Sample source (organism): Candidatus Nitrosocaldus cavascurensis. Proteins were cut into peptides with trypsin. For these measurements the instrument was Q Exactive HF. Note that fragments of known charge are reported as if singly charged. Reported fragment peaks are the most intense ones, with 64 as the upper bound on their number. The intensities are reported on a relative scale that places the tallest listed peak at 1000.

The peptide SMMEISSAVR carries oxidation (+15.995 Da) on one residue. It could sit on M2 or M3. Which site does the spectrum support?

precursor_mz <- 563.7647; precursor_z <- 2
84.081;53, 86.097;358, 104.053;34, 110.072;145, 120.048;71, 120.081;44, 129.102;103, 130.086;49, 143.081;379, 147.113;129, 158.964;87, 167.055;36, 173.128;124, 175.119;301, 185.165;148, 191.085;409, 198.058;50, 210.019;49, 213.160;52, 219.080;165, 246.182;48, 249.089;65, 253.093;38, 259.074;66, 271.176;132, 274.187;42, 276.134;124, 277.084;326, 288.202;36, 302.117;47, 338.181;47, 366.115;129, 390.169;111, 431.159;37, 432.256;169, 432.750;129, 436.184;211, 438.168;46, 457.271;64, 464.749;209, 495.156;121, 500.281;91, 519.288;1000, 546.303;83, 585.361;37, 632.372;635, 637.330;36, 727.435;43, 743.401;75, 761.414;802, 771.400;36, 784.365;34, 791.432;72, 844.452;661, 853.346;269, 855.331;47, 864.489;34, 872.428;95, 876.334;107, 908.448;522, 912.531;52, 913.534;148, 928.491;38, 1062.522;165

The modification is located at M3, i.e. SMM(ox)EISSAVR. M3, not M2, is consistent with b2 at 219.080 and y8 at 908.448.

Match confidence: almost certain
Fragment annotation:
| m/z | ion |
|---|---|
| 86.097 | Imm-L/I |
| 104.053 | Imm-M |
| 175.119 | y1 |
| 191.085 | a2 |
| 219.080 | b2 |
| 249.089 | int M(ox)E-28 |
| 259.074 | int M(ox)E-18 |
| 274.187 | y2 |
| 277.084 | int M(ox)E |
| 302.117 | b3-64 |
| 366.115 | b3 |
| 390.169 | int M(ox)EI |
| 431.159 | b4-64 |
| 432.256 | y4 |
| 495.156 | b4 |
| 519.288 | y5 |
| 632.372 | y6 |
| 743.401 | y7-18 |
| 761.414 | y7 |
| 844.452 | y8-64 |
| 853.346 | b8 |
| 908.448 | y8 |